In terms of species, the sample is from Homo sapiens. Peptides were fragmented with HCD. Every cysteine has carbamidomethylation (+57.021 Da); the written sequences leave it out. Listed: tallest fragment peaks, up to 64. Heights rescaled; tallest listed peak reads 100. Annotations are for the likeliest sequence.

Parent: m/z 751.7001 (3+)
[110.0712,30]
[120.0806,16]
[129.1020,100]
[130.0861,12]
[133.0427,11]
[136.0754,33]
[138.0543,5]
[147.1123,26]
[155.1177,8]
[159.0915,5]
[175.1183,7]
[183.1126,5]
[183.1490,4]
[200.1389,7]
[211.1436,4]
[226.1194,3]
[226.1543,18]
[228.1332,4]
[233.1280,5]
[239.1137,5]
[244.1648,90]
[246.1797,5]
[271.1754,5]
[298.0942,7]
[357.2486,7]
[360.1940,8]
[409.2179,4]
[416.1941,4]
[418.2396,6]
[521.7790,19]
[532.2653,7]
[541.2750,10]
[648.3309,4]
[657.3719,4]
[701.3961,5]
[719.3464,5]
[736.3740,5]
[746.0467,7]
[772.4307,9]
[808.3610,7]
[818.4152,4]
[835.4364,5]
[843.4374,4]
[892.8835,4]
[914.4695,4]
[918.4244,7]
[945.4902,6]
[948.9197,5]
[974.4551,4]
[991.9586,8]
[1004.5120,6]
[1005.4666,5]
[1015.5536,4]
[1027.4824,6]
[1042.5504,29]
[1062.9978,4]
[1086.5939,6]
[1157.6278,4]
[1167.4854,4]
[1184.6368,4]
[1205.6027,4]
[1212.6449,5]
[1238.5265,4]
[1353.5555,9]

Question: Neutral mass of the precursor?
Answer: The expression (m/z − 1.00728) × 3 evaluates to 2252.078 Da.

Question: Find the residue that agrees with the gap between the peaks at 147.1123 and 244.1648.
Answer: The observed gap, 97.0525, agrees with the residue mass of proline (P), 97.0528.

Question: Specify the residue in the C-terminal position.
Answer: Lysine, K.

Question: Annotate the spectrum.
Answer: 147.11 = y1 +K, 244.16 = y2 +P, 357.25 = y3 +L, 701.40 = y6 +ACL, 772.43 = y7 +A, 1015.55 = y9 +DK, 1086.59 = y10 +A, 1157.63 = y11 +A, 918.42 = y16^2, 991.96 = y17^2 +F, 1027.48 = y18^2 +A, 1063.00 = y19^2 +A, 200.14 = b2 +KA, 271.18 = b3 +A, 418.24 = b4 +F, 648.33 = b6 +TE, 808.36 = b7 +C, 1167.49 = b10 +CQA, 1238.53 = b11 +A, 1353.56 = b12 +D, 948.92 = b17^2, 1005.47 = b18^2 +L, 129.10 = y1-H2O, 130.09 = y1-NH3, 226.15 = y2-H2O, 183.11 = b2-NH3, 416.19 = internal AACL, 120.08 = imm F, 133.04 = imm C(cam)

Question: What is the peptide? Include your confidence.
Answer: KAAFTECCQAADKAACLLPK
Confidence: almost certain

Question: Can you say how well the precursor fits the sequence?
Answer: Theory gives m/z 751.6990; the error is then +1.5 ppm.